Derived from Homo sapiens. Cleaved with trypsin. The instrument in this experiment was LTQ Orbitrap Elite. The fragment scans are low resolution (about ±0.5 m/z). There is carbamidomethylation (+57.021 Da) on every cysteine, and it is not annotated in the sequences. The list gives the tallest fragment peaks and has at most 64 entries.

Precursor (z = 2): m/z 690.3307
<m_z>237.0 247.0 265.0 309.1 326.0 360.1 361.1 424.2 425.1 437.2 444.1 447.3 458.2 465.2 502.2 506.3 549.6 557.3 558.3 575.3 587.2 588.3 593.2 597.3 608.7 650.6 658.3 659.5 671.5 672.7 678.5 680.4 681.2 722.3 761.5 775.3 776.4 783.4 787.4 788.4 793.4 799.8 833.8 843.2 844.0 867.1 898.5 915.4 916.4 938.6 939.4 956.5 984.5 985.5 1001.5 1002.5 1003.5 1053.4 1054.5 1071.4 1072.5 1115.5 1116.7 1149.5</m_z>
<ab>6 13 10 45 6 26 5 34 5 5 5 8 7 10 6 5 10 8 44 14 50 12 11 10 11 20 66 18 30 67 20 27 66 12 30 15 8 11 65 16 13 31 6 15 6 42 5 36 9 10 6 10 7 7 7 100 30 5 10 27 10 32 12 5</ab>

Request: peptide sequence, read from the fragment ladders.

The precursor appears at m/z 690.3307 with charge 2+; its neutral mass is 1378.647 Da.

y series, read from the C-terminus, beginning at water plus a proton (19.018):
y ion 309.1: +290.1 = a gap that this step does not resolve
y ion 424.2: +115.1 = D
y ion 587.2: +163.0 = Y
y ion 658.3: +71.1 = A
y ion 787.4: +129.1 = E
y ion 915.4: +128.0 = K/Q
y ion 1002.5: +87.1 = S
y ion 1115.5: +113.0 = L/I
From the last y ion to the intact peptide (MH+): 264.2 = a gap that may be T + Y (this step gives no order)

b series, N-terminal residue first, counted from a proton (1.007):
b2 265.0: +264.0 = a gap that may be T + Y (this step gives no order)
b4 465.2: +200.2 = a gap that may be A + E, or L/I + S, or T + V (this step gives no order)
b5 593.2: +128.0 = K/Q
b6 722.3: +129.1 = E
b7 793.4: +71.1 = A
b8 956.5: +163.1 = Y
b9 1071.4: +114.9 = D
Between the last b ion and the whole peptide (MH+ - H2O): 290.2 = a gap that this step does not resolve

Result: <264.0>LS(K/Q)EAYD<290.1>, incomplete where a mass is shown. I and L are not distinguished.

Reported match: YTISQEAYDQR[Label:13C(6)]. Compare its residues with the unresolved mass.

264.0 Da is YT, whose residues add up to 264.111.
290.1 Da is QR[Label:13C(6)], whose residues add up to 290.180.
The peptide's calculated mass is 1378.646 Da.

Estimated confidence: 99%
Matched peaks: 1002.5 [y8]; 681.2 [precursor-18^2+]; 658.3 [y5]; 787.4 [y6]; 587.2 [y4]; 309.1 [y2]; 558.3 [y9^2+]; 915.4 [y7]; 424.2 [y3]; 1115.5 [y9]; 1003.5 [y8 isotope]; 1071.4 [b9]; 360.1 [b3-18]; 659.5 [y5 isotope]; 788.4 [y6 isotope]; 775.3 [b7-18]; 575.3 [b5-18]; 793.4 [b7]; 247.0 [b2-18]; 722.3 [b6]; 588.3 [y4 isotope]; 1116.7 [y9 isotope]; 593.2 [b5]; 608.7 [y10^2+]; 465.2 [b4]; 1072.5 [b9 isotope]; 265.0 [b2]; 1054.5 [b9-17]; 956.5 [b8]; 916.4 [y7 isotope]; 776.4 [b7-18 isotope]; 447.3 [b4-18]; 984.5 [y8-18]; 458.2 [y7^2+]; 237.0 [a2]; 502.2 [y8^2+]; 437.2 [a4]; 898.5 [y7-17]; 361.1 [b3-18 isotope]; 425.1 [y3 isotope]; 1053.4 [b9-18]